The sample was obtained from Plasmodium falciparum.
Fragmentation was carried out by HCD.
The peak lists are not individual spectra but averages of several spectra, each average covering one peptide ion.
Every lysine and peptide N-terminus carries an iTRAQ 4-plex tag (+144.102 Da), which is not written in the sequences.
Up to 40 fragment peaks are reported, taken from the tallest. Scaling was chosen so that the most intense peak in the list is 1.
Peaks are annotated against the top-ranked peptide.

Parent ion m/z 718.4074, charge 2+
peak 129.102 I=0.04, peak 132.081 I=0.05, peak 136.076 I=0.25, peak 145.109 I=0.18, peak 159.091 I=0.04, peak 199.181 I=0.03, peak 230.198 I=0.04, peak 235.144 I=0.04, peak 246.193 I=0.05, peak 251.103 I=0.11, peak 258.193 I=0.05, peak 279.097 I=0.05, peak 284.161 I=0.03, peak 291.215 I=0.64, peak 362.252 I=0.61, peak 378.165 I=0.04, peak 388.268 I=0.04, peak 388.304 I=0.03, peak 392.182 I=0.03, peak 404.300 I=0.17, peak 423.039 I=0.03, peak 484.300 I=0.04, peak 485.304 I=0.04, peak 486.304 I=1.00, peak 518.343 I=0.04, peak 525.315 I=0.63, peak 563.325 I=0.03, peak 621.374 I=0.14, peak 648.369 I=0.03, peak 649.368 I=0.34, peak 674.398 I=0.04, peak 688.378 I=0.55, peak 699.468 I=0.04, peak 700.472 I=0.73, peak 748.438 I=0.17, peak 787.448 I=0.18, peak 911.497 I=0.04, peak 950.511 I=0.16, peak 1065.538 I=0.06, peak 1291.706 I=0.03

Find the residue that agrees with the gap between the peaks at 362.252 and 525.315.
The peaks are 163.063 apart, matching tyrosine (Y) with residue mass 163.063.

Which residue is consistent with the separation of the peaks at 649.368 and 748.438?
Measured gap 99.070 versus residue mass 99.068: a match to valine (V).

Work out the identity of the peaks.
291.215 (y1 +K) | 362.252 (y2 +A) | 525.315 (y3 +Y) | 688.378 (y4 +Y) | 787.448 (y5 +V) | 950.511 (y6 +Y) | 1065.538 (y7 +D) | 258.193 (b1 +I) | 486.304 (b3 +LD) | 649.368 (b4 +Y) | 748.438 (b5 +V) | 911.497 (b6 +Y) | 230.198 (a1) | 621.374 (a4) | 251.103 (int DY-CO) | 279.097 (int DY) | 378.165 (int DYV) | 392.182 (int LDY) | 136.076 (Y immonium) | 145.109 (tag ion)

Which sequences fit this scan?
ILDYVYYAK
Certainty: very strong, 99%
Competing matches: none in contention

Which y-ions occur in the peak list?
y1, y2, y3, y4, y5, y6 and y7.

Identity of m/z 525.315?
The annotation at m/z 525.315 is y3, which stands for the last 3 residues (YAK), charge 1+.